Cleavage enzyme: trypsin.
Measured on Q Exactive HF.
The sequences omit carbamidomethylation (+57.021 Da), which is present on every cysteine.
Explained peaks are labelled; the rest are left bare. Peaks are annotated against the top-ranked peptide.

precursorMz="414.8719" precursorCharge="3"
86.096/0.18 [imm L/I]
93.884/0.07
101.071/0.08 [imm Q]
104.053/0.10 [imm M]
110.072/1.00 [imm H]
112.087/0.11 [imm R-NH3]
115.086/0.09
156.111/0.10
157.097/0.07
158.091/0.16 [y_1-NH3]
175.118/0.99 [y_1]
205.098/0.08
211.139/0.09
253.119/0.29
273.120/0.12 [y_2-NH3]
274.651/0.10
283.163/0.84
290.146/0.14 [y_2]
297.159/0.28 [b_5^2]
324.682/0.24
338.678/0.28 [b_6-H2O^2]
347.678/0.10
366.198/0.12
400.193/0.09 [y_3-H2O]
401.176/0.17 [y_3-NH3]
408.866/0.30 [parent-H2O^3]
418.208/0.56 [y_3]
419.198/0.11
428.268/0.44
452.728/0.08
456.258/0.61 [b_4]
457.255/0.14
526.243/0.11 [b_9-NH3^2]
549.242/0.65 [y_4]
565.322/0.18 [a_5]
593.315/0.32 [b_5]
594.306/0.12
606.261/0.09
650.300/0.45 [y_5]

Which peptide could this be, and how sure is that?
LRGEHTMQDR
Match confidence: 99%

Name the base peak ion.
At m/z 110.072: imm H, corresponding to the immonium ion of histidine.

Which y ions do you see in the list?
y1, y2, y3, y4 and y5.

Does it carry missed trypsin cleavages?
1 altogether: after R2.